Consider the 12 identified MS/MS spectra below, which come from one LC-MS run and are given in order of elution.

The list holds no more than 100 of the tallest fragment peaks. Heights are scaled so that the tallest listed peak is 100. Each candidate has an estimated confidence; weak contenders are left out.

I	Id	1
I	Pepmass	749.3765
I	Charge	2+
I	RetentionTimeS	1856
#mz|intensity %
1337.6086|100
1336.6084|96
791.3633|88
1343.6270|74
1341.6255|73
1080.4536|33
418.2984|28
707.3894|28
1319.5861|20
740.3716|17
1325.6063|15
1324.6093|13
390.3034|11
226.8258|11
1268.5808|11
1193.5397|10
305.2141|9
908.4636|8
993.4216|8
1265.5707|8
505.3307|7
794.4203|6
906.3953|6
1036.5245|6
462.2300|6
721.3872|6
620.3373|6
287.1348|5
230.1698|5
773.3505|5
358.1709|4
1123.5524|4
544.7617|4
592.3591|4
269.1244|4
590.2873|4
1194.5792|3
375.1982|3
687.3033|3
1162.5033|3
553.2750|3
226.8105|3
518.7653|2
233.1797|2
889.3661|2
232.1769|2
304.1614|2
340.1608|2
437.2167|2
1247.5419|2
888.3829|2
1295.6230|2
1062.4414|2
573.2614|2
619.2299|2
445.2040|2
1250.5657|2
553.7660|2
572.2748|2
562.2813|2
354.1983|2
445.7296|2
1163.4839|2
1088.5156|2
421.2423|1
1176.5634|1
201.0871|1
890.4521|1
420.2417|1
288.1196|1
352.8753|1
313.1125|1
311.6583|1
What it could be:
#1 (tmtpro)-LSSDSNQSAER [secure]
Formula: C53[13C]7H101N17[15N]2O25; Protein's organism: Bdellovibrio bacteriovorus
Ions assigned: 304.16 is y2, 375.20 is y3, 462.23 is y4, 590.29 is y5, 791.36 is y7, 906.40 is y8, 993.42 is y9, 1080.45 is y10, 418.30 is b1, 505.33 is b2, 592.36 is b3, 707.39 is b4, 794.42 is b5, 908.46 is b6, 1036.52 is b7, 1123.55 is b8, 287.13 is y2-NH3, 358.17 is y3-NH3, 445.20 is y4-NH3, 572.27 is y5-H2O, 573.26 is y5-NH3, 687.30 is y6-NH3, 773.35 is y7-H2O, 888.38 is y8-H2O, 889.37 is y8-NH3, 1062.44 is y10-H2O, 890.45 is b6-H2O, 390.30 is a1, 740.37 is p-H2O++, 288.12 is int. SAE, 305.21 is intact tag

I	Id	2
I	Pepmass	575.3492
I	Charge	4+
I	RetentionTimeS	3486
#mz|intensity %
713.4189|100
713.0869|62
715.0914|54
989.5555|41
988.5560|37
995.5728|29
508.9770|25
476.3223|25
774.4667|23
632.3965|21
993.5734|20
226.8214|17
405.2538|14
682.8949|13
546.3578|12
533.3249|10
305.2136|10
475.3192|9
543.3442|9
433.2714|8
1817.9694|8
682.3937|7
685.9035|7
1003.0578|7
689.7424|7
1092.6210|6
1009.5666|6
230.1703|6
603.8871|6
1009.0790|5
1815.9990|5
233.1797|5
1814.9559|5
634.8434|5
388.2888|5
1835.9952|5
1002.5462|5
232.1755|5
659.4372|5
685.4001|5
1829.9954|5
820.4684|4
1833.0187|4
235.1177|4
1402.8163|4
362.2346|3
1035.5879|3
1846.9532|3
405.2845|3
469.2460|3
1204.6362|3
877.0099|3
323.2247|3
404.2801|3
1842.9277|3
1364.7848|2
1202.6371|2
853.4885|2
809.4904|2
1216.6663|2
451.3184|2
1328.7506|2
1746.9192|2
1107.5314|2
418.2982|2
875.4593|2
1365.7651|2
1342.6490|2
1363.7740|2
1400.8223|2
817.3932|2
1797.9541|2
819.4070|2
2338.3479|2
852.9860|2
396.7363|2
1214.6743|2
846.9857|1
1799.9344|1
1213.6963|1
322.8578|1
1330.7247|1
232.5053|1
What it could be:
#1 (tmtpro)-GALLDK(tmtpro)GPEAMK(tmtpro)R [secure]
Formula: C83[13C]21H179N21[15N]6O27S; Protein's organism: Bdellovibrio bacteriovorus
Ions assigned: 809.49 is y4, 405.25 is y4++, 1035.59 is y6, 1092.62 is y7, 508.98 is y8+++, 820.47 is y9++, 877.01 is y10++, 362.23 is b1, 433.27 is b2, 546.36 is b3, 659.44 is b4, 774.47 is b5, 603.89 is b6++, 632.40 is b7++, 396.74 is y4-NH3++, 405.28 is a2, 305.21 is intact tag

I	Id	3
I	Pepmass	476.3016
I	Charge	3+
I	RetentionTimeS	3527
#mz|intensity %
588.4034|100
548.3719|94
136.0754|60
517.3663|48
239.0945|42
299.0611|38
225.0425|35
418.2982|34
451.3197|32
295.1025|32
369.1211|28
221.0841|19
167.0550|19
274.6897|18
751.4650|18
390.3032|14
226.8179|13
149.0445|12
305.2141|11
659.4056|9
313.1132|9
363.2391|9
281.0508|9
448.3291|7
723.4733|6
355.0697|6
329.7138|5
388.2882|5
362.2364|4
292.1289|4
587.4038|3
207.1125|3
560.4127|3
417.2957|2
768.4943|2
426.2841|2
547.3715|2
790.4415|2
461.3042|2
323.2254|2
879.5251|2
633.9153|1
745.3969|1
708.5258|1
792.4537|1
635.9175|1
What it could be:
#1 (tmtpro)-IVAYQPK(tmtpro) [secure]
Formula: C55[13C]14H113N11[15N]4O16; Protein's organism: Bdellovibrio bacteriovorus
Ions assigned: 451.32 is y1, 548.37 is y2, 274.69 is y2++, 418.30 is b1, 517.37 is b2, 588.40 is b3, 751.47 is b4, 879.53 is b5, 659.41 is y3-NH3, 390.30 is a1, 560.41 is a3, 723.47 is a4, 292.13 is int. YQ, 136.08 is imm(Y), 305.21 is intact tag

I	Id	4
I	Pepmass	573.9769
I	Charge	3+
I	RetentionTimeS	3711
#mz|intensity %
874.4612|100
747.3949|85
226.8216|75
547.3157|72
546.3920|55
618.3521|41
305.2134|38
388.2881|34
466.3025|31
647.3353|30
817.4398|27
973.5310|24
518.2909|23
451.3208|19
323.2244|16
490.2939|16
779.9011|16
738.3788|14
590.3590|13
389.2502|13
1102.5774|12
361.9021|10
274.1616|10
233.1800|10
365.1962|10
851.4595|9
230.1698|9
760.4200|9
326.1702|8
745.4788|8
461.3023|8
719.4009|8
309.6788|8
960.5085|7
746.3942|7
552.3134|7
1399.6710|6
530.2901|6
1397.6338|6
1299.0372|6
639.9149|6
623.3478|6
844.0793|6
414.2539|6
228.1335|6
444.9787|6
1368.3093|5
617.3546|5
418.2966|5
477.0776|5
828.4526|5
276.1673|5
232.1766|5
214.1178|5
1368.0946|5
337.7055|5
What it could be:
#1 (tmtpro)-GQGAEVGGLEELTR [secure]
Formula: C66[13C]7H123N19[15N]2O26; Protein's organism: Bdellovibrio bacteriovorus
Ions assigned: 276.17 is y2, 389.25 is y3, 518.29 is y4, 647.34 is y5, 760.42 is y6, 817.44 is y7, 874.46 is y8, 973.53 is y9, 1102.58 is y10, 490.29 is b2, 547.32 is b3, 618.35 is b4, 747.39 is b5, 960.51 is b8, 530.29 is b3-NH3, 828.45 is b6-H2O, 590.36 is a4, 719.40 is a5, 214.12 is int. VGG, 228.13 is int. GGL, 305.21 is intact tag

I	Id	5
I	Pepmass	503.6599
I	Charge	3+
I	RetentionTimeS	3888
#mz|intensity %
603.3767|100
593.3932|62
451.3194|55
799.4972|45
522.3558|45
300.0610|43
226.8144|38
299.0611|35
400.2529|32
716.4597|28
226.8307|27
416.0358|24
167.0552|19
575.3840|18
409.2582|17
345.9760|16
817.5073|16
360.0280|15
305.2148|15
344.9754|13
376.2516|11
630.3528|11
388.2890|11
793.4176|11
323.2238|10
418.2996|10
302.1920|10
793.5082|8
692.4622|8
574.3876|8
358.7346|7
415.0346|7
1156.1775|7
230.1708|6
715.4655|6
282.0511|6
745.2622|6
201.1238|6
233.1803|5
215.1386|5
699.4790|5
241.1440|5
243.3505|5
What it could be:
#1 (tmtpro)-AAGVLTVAAK(tmtpro) [secure]
Formula: C56[13C]14H123N13[15N]4O18; Protein's organism: Bdellovibrio bacteriovorus
Ions assigned: 451.32 is y1, 522.36 is y2, 593.39 is y3, 692.46 is y4, 793.51 is y5, 376.25 is b1, 603.38 is b4, 716.46 is b5, 817.51 is b6, 575.38 is y3-H2O, 799.50 is b6-H2O, 201.12 is int. TV, 215.14 is int. LT, 305.21 is intact tag

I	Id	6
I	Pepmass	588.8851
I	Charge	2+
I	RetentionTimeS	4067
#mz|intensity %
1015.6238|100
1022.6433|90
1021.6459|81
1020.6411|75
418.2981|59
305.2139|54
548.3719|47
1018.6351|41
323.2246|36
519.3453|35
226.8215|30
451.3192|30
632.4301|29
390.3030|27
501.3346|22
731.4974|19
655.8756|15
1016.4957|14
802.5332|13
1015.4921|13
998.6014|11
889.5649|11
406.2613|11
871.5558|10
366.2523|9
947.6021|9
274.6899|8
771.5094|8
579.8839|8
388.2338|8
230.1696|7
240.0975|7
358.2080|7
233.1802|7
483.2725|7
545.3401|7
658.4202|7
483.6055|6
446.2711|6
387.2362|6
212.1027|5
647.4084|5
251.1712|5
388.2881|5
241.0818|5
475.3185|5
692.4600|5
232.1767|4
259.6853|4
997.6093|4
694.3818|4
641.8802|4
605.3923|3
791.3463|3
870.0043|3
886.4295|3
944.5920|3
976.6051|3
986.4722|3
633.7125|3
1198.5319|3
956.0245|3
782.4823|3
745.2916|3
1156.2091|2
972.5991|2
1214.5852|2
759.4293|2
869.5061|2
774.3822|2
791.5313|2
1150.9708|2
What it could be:
#1 (tmtpro)-TLIVASIR [secure]
Formula: C47[13C]7H98N12[15N]2O14; Protein's organism: Bdellovibrio bacteriovorus
Ions assigned: 446.27 is y4, 545.34 is y5, 658.42 is y6, 771.51 is y7, 406.26 is b1, 519.35 is b2, 632.43 is b3, 731.50 is b4, 802.53 is b5, 889.56 is b6, 358.21 is y3-NH3, 501.33 is b2-H2O, 871.56 is b6-H2O, 579.88 is p-H2O++, 305.21 is intact tag

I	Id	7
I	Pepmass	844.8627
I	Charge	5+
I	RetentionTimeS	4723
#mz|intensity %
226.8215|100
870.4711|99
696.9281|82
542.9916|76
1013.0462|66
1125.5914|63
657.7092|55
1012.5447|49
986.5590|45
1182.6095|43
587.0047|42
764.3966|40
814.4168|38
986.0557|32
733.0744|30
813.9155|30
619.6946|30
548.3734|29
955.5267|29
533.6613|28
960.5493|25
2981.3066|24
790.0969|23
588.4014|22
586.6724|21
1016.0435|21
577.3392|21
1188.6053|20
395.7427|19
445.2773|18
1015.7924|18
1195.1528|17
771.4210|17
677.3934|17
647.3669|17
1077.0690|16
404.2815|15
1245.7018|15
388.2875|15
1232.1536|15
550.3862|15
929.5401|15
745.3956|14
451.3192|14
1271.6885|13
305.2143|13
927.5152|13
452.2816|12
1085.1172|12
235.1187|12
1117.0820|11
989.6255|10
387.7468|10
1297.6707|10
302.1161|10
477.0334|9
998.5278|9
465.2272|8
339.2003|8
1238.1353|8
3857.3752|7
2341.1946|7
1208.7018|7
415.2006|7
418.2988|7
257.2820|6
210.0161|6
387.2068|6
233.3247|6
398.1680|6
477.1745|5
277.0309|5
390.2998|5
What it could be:
#1 (tmtpro)-VLAWADK(tmtpro)PHMVNPENGIIVTANSRPEGIAENIR [secure]
Formula: C174[13C]14H305N49[15N]4O54S; Protein's organism: Bdellovibrio bacteriovorus
Ions assigned: 998.53 is y9, 764.40 is y14++, 870.47 is y16++, 955.53 is y18++, 1012.54 is y19++, 1077.07 is y20++, 1125.59 is y21++, 1182.61 is y22++, 1232.15 is y23++, 1297.67 is y24++, 404.28 is b1, 588.40 is b3, 960.55 is b6, 696.93 is b7++, 542.99 is b9+++, 586.67 is b10+++, 619.69 is b11+++, 986.06 is b12++, 657.71 is b12+++, 733.07 is b14+++, 790.10 is b16+++, 1117.08 is y21-NH3++, 235.12 is int. PH, 398.17 is int. PENG, 465.23 is int. PHMV, 305.21 is intact tag, 587.00 is b10+++ isotope, 986.56 is b12++ isotope, 1013.05 is y19++ isotope

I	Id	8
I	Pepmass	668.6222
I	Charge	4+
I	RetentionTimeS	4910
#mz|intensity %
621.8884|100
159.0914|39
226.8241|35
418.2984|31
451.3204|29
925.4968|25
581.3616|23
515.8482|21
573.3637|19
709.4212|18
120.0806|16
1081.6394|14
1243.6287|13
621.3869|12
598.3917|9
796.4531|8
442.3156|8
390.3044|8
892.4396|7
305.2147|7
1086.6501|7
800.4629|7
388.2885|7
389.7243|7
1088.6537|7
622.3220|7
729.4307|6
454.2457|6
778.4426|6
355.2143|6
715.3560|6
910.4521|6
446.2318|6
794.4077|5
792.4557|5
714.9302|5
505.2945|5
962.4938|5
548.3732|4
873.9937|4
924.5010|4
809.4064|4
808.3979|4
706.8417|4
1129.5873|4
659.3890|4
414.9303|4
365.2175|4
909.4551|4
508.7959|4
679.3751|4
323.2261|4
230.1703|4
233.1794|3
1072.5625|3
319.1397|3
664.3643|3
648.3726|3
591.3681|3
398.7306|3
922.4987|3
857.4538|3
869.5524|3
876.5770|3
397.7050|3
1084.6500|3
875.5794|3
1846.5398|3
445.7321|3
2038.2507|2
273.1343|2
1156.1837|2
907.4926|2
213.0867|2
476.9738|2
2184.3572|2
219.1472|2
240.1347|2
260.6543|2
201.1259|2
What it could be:
#1 (tmtpro)-IYQSEFGNWPDFK(tmtpro)K(tmtpro) [secure]
Formula: C108[13C]21H190N22[15N]6O32; Protein's organism: Bdellovibrio bacteriovorus
Ions assigned: 451.32 is y1, 442.32 is y2++, 515.85 is y3++, 573.36 is y4++, 621.89 is y5++, 414.93 is y5+++, 714.93 is y6++, 800.46 is y8++, 873.99 is y9++, 418.30 is b1, 581.36 is b2, 709.42 is b3, 796.45 is b4, 925.50 is b5, 1072.56 is b6, 1129.59 is b7, 1243.63 is b8, 778.44 is b4-H2O, 907.49 is b5-H2O, 390.30 is a1, 664.36 is p-NH3++++, 213.09 is int. PD, 319.14 is int. FGN, 792.46 is int. PDFK(tmtpro), 120.08 is imm(F), 159.09 is imm(W), 305.21 is intact tag

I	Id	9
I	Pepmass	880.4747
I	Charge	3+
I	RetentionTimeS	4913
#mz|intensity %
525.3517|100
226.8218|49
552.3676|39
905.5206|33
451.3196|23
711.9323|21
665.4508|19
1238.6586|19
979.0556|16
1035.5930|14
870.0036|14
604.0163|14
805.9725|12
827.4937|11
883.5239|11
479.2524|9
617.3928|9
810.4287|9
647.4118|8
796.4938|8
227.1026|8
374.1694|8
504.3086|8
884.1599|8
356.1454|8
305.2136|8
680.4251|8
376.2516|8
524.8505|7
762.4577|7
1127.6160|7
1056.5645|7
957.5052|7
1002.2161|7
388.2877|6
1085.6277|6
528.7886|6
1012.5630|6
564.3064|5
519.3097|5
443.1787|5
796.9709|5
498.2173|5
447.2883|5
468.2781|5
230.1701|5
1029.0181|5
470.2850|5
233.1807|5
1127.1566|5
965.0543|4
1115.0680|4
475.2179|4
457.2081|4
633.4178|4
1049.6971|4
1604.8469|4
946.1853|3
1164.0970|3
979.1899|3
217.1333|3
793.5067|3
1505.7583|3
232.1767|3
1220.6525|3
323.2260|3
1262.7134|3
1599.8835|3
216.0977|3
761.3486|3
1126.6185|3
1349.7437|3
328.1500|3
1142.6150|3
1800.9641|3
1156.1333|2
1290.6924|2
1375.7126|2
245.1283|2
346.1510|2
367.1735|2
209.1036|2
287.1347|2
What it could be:
#1 (tmtpro)-VDYQFVAYSGAVHAFTQK(tmtpro) [probable]
Formula: C111[13C]14H185N25[15N]4O33; Protein's organism: Bdellovibrio bacteriovorus
Ions assigned: 451.32 is y1, 680.43 is y3, 827.49 is y4, 1035.59 is y6, 1262.71 is y9, 1349.74 is y10, 519.31 is b2, 810.43 is b4, 957.51 is b5, 1056.56 is b6, 1127.62 is b7, 1505.76 is b11, 1604.85 is b12, 305.21 is intact tag

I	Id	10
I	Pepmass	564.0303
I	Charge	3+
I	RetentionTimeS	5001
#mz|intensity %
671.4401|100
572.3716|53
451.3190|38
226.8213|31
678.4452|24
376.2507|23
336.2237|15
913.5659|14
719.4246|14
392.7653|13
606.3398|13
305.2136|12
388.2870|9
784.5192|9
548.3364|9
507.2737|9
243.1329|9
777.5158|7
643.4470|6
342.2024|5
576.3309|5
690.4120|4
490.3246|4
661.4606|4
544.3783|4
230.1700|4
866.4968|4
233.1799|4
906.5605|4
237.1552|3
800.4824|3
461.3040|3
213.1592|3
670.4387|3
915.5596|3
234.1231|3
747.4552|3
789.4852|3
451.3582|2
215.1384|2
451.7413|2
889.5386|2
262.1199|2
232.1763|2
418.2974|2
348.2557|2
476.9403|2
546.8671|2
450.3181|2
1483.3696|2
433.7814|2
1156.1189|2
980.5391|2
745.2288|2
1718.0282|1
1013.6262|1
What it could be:
#1 (tmtpro)-APVVIEVLNK(tmtpro) [secure]
Formula: C66[13C]14H138N14[15N]4O20; Protein's organism: Bdellovibrio bacteriovorus
Ions assigned: 451.32 is y1, 678.45 is y3, 777.52 is y4, 906.56 is y5, 376.25 is b1, 572.37 is b3, 671.44 is b4, 784.52 is b5, 913.57 is b6, 548.34 is y2-NH3, 348.26 is a1, 544.38 is a3, 643.45 is a4, 213.16 is int. VI, 215.14 is int. IE-CO, 243.13 is int. IE, 342.20 is int. VIE, 305.21 is intact tag

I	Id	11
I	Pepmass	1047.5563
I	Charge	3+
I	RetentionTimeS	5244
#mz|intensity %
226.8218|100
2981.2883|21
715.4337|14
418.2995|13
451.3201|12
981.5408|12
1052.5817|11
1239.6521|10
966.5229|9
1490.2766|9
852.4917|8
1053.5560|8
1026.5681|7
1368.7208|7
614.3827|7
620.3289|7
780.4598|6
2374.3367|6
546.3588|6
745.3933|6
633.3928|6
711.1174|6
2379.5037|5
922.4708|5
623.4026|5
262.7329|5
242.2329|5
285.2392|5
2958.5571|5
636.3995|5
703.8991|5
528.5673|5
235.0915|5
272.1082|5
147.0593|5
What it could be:
#1 (tmtpro)-IQSFADSVSFGYQAGLLAEHTYK(tmtpro) [secure]
Formula: C132[13C]14H220N30[15N]4O42; Protein's organism: Bdellovibrio bacteriovorus
Ions assigned: 451.32 is y1, 614.38 is y2, 715.43 is y3, 852.49 is y4, 981.54 is y5, 1052.58 is y6, 703.90 is y10++, 418.30 is b1, 546.36 is b2, 633.39 is b3, 780.46 is b4, 966.52 is b6, 1053.56 is b7, 1239.65 is b9, 1368.72 is b10-H2O

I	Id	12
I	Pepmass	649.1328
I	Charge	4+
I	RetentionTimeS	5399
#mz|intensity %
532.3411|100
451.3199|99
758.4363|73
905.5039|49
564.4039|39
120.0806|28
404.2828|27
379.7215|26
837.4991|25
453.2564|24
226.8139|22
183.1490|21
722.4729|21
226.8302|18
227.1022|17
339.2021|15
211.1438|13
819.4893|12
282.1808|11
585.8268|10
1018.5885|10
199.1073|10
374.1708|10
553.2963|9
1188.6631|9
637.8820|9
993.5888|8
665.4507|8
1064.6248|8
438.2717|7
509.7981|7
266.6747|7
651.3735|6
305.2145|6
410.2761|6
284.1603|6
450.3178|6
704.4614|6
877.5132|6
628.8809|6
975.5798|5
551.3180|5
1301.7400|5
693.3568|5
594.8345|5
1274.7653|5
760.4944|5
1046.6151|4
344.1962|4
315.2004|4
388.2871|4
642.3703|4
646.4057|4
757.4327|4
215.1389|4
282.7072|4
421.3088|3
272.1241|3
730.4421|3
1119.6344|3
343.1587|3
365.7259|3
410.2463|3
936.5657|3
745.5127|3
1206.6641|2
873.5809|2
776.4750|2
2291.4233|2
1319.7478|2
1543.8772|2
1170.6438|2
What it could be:
#1 (tmtpro)-VQPEFLTSLPIAGVDGTLK(tmtpro) [secure]
Formula: C107[13C]14H199N23[15N]4O34; Protein's organism: Bdellovibrio bacteriovorus
Ions assigned: 451.32 is y1, 564.40 is y2, 282.71 is y2++, 665.45 is y3, 722.47 is y4, 837.50 is y5, 936.57 is y6, 993.59 is y7, 1064.62 is y8, 1274.77 is y10, 637.88 is y10++, 404.28 is b1, 532.34 is b2, 758.44 is b4, 905.50 is b5, 1018.59 is b6, 1119.63 is b7, 1206.66 is b8, 1319.75 is b9, 704.46 is y4-H2O, 819.49 is y5-H2O, 410.25 is y5-H2O++, 975.58 is y7-H2O, 1046.62 is y8-H2O, 628.88 is y10-H2O++, 1188.66 is b8-H2O, 1301.74 is b9-H2O, 730.44 is a4, 877.51 is a5, 183.15 is int. LP-CO, 199.11 is int. PE-CO, 211.14 is int. LP, 215.14 is int. LT, 227.10 is int. PE, 272.12 is int. GVD, 282.18 is int. PIA, 339.20 is int. PIAG, 343.16 is int. AGVD, 374.17 is int. PEF, 438.27 is int. PIAGV, 553.30 is int. PIAGVD, 120.08 is imm(F), 305.21 is intact tag

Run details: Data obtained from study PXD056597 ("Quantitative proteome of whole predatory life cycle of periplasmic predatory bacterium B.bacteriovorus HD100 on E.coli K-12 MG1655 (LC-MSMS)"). Sample source (organism): Bdellovibrio bacteriovorus HD100. Sample details: strain: HD100 and K-12 MG1655; material: cell pellet; genotype: wild type; medium: Ca/HEPES buffer. The digesting enzyme was trypsin. MS used: Orbitrap Fusion Lumos.